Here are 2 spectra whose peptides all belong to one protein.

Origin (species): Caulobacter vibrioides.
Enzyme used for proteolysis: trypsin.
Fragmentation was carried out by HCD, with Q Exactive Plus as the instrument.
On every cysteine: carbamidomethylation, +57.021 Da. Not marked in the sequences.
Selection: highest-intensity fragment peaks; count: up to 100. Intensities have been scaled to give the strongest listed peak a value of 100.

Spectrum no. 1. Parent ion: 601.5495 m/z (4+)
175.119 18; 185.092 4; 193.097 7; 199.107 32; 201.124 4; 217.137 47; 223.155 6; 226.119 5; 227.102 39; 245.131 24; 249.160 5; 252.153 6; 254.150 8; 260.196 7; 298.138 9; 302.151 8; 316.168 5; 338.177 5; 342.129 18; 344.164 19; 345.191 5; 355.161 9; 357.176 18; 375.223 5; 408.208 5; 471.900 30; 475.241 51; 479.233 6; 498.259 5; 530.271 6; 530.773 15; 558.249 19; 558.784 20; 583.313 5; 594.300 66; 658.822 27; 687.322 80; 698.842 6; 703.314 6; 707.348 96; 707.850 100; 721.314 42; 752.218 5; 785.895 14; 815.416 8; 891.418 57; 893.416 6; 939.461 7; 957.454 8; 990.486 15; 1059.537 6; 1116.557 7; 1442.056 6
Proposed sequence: KDQADYIGVPEAGPFKPDHYR (confidence 0.99)
Explained peaks:
mz,ion
175.119,y1
226.119,b2-H2O
227.102,b2-NH3
254.150,int. GVP
298.138,int. PEA
302.151,int. GPF
344.164,y5++
355.161,b3-NH3
408.208,y6++
471.900,y12+++
475.241,y3
530.271,y8++
558.249,b5
558.784,y9++
594.300,y10++
658.822,y11++
687.322,y5
707.348,y12++
707.850,y12++ isotope
721.314,b6
815.416,y6
891.418,b8
990.486,b9
1059.537,y8
1116.557,y9

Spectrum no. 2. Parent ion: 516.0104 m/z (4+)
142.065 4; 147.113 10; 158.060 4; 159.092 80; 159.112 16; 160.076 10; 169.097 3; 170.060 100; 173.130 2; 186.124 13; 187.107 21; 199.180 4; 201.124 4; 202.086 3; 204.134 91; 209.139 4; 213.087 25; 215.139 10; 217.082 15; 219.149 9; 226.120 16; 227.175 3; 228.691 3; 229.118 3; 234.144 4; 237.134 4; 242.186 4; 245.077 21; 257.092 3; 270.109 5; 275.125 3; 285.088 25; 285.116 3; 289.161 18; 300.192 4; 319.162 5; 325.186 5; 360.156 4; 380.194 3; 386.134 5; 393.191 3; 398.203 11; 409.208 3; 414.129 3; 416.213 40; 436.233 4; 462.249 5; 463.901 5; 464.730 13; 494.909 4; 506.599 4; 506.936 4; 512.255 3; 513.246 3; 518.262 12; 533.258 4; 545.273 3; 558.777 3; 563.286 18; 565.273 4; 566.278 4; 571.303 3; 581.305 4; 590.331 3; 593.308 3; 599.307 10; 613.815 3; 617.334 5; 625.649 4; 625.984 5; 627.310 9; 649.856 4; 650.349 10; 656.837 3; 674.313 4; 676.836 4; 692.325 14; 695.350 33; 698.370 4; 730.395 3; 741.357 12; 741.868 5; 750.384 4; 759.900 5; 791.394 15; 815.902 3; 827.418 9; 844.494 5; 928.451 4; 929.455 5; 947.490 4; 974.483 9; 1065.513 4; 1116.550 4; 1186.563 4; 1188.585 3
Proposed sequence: WDEIKPQVHHVEFPDGK (confidence 0.99)
Explained peaks:
mz,ion
147.113,y1
159.092,Imm-W
186.124,y2-H2O
187.107,y2-NH3
201.124,int. VE-CO
204.134,y2
209.139,int. VH-CO
213.087,int. PD
217.082,int. DE-CO
226.120,int. PQ
229.118,int. VE
237.134,int. VH
242.186,int. IK
245.077,int. DE
270.109,int. PDG
275.125,int. HH
319.162,y3
325.186,int. PQV
360.156,int. FPD
398.203,y4-H2O
416.213,y4
462.249,int. PQVH
463.901,y12+++
464.730,y8++
506.599,y13+++
506.936,y13+++ isotope
513.246,int. HVEF
533.258,y9++
545.273,y5-H2O
558.777,b9-NH3++
563.286,y5
599.307,int. PQVHH
625.649,y16+++
625.984,y16+++ isotope
627.310,b10-NH3++
674.313,y6-H2O
676.836,b11-NH3++
692.325,y6
695.350,y12++
698.370,int. PQVHHV
741.357,b12-NH3++
750.384,y13-H2O++
791.394,y7
928.451,y8
929.455,b15++
1065.513,y9
1116.550,b9-NH3

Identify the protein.
Adenosylhomocysteinase (ahcY, Q9ABH0).

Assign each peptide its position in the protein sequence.
WDEIKPQVHHVEFPDGK (349-365), KDQADYIGVPEAGPFKPDHYR (442-462).

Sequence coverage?
8% coverage, from 38 of 463 residues.